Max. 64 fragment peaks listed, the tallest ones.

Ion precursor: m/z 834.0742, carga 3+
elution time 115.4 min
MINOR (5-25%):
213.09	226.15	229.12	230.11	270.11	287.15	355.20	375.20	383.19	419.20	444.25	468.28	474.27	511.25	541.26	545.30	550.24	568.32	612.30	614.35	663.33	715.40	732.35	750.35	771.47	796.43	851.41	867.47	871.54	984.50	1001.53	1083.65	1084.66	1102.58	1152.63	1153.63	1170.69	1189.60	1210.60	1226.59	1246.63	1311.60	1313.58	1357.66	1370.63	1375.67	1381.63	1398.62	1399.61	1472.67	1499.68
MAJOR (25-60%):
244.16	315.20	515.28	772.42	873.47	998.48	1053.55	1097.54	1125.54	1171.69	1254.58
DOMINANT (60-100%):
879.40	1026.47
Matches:
1) FRDMLSEFVEGSTQTGTVAEAPK 0.99
Calculated mass: 2499.1952 Da | Precursor error: +2.2 ppm | Bond coverage: 19 of 22 | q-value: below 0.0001 | From protein: PURA (MEDL_38951, A0A8S3SWU9) | Species: Mytilus edulis | Residues the ladder does not order: F1-D3, P22-K23
Matched peaks: 244.16: y2, 315.20: y3, 444.25: y4, 515.28: y5, 614.35: y6, 715.40: y7, 772.42: y8, 873.47: y9, 1001.53: y10, 1102.58: y11, 1189.60: y12, 1246.63: y13, 1375.67: y14, 419.20: b3, 550.24: b4, 663.33: b5, 750.35: b6, 879.40: b7, 1026.47: b8, 1125.54: b9, 1254.58: b10, 1311.60: b11, 1398.62: b12, 1499.68: b13, 226.15: y2-H2O, 984.50: y10-NH3, 1357.66: y14-H2O, 287.15: b2-NH3, 732.35: b6-H2O, 851.41: a7, 998.48: a8, 1097.54: a9, 1226.59: a10, 1370.63: a12, 229.12: internal VE, 230.11: internal TQ

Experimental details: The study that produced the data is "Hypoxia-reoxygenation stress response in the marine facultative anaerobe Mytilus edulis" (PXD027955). The sample analysed here came from Mytilus edulis. Sample conditions: material: digestive gland mitochondria; extract: phosphoprotein enrichment; treatment: hypoxia-reoxygenation (10 min anoxia, 15 min reoxygenation). Digest: trypsin. MS/MS acquired on Q Exactive.